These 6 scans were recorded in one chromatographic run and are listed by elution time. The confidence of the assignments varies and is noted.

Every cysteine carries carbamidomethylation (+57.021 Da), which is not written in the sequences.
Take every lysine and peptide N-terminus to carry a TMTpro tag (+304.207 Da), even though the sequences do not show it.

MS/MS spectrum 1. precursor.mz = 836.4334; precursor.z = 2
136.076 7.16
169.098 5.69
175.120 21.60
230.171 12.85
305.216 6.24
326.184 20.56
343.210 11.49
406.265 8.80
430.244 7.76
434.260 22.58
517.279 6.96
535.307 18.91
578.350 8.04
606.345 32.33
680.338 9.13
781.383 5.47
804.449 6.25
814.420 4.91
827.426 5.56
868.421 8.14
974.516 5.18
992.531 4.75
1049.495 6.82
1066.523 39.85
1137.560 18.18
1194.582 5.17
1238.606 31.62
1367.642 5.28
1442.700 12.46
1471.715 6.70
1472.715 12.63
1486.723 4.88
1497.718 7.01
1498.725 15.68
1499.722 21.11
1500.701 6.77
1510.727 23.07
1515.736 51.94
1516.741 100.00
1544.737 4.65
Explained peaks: 175.12 is y1, 343.21 is y3, 430.24 is y4, 517.28 is y5, 680.34 is y6, 781.38 is y7, 868.42 is y8, 1066.52 is y10, 1137.56 is y11, 1238.61 is y12, 434.26 is b1, 535.31 is b2, 606.35 is b3, 804.45 is b5, 992.53 is b7, 326.18 is y3-NH3, 1049.50 is y10-NH3, 974.52 is b7-H2O, 406.27 is a1, 578.35 is a3, 827.43 is precursor-H2O++, 169.10 is internal-AP, 136.08 is imm. Y, 305.22 is intact tag
First choice: ETAPTSTYSSPAR, 0.99

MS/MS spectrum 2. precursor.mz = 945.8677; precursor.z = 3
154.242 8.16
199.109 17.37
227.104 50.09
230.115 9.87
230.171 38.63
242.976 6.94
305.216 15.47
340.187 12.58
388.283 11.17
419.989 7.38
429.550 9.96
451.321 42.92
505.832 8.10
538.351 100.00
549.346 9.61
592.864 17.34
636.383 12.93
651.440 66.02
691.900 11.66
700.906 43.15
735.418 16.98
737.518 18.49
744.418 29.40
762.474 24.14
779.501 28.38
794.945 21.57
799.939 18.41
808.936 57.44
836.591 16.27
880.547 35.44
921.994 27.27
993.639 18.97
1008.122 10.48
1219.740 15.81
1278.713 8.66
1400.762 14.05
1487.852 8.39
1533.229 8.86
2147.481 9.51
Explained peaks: 451.32 is y1, 538.35 is y2, 651.44 is y3, 779.50 is y4, 880.55 is y5, 993.64 is y6, 1219.74 is y8, 737.52 is b1, 836.59 is b2, 505.83 is b4++, 549.35 is b5++, 592.86 is b6++, 636.38 is b7++, 1400.76 is b8, 700.91 is b8++, 1487.85 is b9, 744.42 is b9++, 808.94 is b10++, 921.99 is b12++, 762.47 is y4-NH3, 691.90 is b8-H2O++, 735.42 is b9-H2O++, 799.94 is b10-H2O++, 199.11 is internal-EP-CO, 227.10 is internal-EP, 230.12 is internal-TQ, 340.19 is internal-PEL, 305.22 is intact tag
First choice: KVSSSSSESEPELTQLSK, 0.99

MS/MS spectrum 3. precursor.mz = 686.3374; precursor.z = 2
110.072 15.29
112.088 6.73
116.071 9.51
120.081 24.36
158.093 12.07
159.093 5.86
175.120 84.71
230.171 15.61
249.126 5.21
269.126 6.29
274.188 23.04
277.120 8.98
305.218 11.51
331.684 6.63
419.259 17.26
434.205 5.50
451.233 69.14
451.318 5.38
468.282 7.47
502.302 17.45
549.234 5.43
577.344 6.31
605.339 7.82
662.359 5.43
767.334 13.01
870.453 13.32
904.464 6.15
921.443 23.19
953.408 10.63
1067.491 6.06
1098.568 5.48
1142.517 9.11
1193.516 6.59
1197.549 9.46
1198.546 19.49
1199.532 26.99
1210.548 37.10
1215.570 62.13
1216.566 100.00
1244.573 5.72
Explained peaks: 175.12 is y1, 451.23 is y3, 767.33 is y7, 953.41 is y8, 419.26 is b1, 605.34 is b2, 662.36 is b3, 921.44 is b6, 1197.55 is b8, 158.09 is y1-NH3, 434.21 is y3-NH3, 549.23 is y4-NH3, 577.34 is a2, 249.13 is internal-FE-CO, 277.12 is internal-FE, 112.09 is imm. R-NH3, 120.08 is imm. F, 159.09 is imm. W, 305.22 is intact tag
First choice: NWGGSDFER, 0.99

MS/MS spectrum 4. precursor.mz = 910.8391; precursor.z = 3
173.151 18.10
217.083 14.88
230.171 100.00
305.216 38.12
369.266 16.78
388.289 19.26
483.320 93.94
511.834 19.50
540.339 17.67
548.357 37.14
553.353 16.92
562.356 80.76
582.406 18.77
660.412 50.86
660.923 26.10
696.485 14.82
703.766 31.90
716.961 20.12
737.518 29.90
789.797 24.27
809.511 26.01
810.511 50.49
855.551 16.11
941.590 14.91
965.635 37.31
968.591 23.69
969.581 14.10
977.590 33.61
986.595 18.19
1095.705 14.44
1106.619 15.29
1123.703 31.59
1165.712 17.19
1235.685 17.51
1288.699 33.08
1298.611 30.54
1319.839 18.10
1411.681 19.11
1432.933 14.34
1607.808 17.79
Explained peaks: 1298.61 is y8, 1411.68 is y9, 1607.81 is y11, 737.52 is b1, 369.27 is b1++, 965.64 is b3, 483.32 is b3++, 511.83 is b4++, 1123.70 is b5, 562.36 is b5++, 1319.84 is b7, 660.41 is b7++, 1432.93 is b8, 716.96 is b8++, 217.08 is y2-H2O, 553.35 is b5-H2O++, 1095.71 is a5, 986.60 is internal-PVIKED, 305.22 is intact tag
First choice: KLDGTPVIKEDEEEES, 0.90

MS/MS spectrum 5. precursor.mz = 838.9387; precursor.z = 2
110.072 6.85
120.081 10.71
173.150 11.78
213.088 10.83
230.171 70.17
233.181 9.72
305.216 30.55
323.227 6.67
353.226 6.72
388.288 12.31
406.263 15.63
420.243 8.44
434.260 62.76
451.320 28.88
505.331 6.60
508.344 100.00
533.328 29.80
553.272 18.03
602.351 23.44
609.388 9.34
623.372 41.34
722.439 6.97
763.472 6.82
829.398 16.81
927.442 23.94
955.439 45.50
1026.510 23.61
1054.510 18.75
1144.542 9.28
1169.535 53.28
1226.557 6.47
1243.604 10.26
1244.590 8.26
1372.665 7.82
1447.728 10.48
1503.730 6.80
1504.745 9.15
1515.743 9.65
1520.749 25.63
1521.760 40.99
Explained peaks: 451.32 is y1, 508.34 is y2, 623.37 is y3, 434.26 is b1, 1054.51 is b7, 1169.54 is b8, 1226.56 is b9, 406.26 is a1, 1026.51 is a7, 305.22 is intact tag
First choice: EGVGYDEDGK, 0.65; else EVGGYDEDGK, 0.25

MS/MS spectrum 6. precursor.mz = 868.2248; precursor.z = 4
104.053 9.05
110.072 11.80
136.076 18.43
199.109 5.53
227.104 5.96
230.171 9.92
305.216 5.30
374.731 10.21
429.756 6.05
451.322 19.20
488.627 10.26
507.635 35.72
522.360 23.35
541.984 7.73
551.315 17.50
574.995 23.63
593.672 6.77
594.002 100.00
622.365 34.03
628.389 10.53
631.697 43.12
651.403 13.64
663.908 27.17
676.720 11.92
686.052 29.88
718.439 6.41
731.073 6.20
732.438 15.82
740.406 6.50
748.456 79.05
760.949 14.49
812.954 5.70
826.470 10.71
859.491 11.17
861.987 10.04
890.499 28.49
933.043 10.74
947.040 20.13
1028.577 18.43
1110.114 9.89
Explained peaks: 451.32 is y1, 522.36 is y2, 651.40 is y3, 748.46 is y4, 374.73 is y4++, 628.39 is b6++, 663.91 is b7++, 732.44 is b8++, 488.63 is b8+++, 760.95 is b9++, 507.64 is b9+++, 826.47 is b10++, 551.32 is b10+++, 861.99 is b11++, 575.00 is b11+++, 890.50 is b12++, 594.00 is b12+++, 947.04 is b13++, 631.70 is b13+++, 1028.58 is b14++, 686.05 is b14+++, 1110.11 is b15++, 740.41 is b15+++, 859.49 is y5-NH3, 429.76 is y5-H2O++, 199.11 is internal-PE-CO, 227.10 is internal-PE, 104.05 is imm. M, 110.07 is imm. H, 136.08 is imm. Y, 305.22 is intact tag
First choice: KQYVGAAHGMAGIYYMLMQPEAK, 0.99

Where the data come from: Biological source: Mus musculus. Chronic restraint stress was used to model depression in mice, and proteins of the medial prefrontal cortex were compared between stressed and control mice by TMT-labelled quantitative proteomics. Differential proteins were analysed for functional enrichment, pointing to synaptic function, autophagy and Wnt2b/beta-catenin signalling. Recorded for this sample: material: medial prefrontal cortex. Digest: trypsin. Instrument for these spectra: Orbitrap Fusion Lumos.